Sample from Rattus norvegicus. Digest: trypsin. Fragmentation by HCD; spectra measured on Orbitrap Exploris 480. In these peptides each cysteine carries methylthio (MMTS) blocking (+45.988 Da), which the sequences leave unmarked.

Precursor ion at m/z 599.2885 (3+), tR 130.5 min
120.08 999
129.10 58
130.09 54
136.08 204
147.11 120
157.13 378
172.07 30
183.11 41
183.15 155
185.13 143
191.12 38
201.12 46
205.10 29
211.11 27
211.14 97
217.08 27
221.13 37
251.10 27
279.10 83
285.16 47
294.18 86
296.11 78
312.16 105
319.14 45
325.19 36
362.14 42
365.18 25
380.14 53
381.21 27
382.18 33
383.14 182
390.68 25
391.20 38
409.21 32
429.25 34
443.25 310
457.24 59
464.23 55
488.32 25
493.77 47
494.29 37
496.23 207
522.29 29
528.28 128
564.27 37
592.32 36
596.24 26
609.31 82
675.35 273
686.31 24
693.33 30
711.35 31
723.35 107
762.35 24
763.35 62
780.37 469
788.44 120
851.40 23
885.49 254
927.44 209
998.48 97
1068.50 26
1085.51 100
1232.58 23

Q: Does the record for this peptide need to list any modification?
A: No modifications to list.

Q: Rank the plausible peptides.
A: ALYDTFSAFGNILSCK
Confidence: 99%
Other contenders: none in contention

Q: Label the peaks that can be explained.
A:
* 147.11 = y1 +K
* 296.11 = y2 +C
* 383.14 = y3 +S
* 496.23 = y4 +L
* 609.31 = y5 +I
* 723.35 = y6 +N
* 780.37 = y7 +G
* 927.44 = y8 +F
* 464.23 = y8^2
* 998.48 = y9 +A
* 1085.51 = y10 +S
* 1232.58 = y11 +F
* 185.13 = b2 +AL
* 129.10 = y1-H2O
* 130.09 = y1-NH3
* 763.35 = y7-NH3
* 382.18 = y7-NH3^2
* 157.13 = a2
* 172.07 = internal GN
* 183.11 = internal LS-H2O
* 201.12 = internal LS
* 205.10 = internal FG
* 217.08 = internal DT
* 251.10 = internal YD-CO
* 279.10 = internal YD
* 285.16 = internal GNI
* 319.14 = internal FGN
* 362.14 = internal YDT-H2O
* 380.14 = internal YDT
* 120.08 = F immonium
* 136.08 = Y immonium

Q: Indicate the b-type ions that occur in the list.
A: b2.

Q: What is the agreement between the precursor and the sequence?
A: Calculated m/z: 599.2846; error: +6.4 ppm.

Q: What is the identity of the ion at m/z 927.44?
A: Peak m/z 927.44 -> y8: the last 8 residues (FGNILSCK), charge 1+.